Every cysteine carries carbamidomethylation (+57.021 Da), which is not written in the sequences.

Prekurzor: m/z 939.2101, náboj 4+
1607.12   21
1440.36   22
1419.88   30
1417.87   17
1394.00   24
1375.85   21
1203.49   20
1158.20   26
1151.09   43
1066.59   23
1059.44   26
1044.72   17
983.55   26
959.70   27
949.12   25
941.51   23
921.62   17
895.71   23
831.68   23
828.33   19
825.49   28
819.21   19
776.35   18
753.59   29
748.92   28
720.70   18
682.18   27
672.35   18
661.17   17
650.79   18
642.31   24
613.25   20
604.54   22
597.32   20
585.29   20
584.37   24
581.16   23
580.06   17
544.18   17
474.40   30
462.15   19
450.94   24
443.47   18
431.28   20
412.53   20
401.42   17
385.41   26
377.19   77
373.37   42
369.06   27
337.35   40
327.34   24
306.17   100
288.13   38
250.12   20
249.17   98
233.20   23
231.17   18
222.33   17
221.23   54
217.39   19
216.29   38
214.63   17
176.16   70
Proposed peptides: unassigned

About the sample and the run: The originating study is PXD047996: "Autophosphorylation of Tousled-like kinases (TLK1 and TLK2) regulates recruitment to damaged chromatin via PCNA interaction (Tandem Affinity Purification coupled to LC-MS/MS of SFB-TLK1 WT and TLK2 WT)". Source species: Homo sapiens. MS/MS acquired on Orbitrap Fusion. Low-resolution MS/MS; allow 0.5 m/z on fragment masses.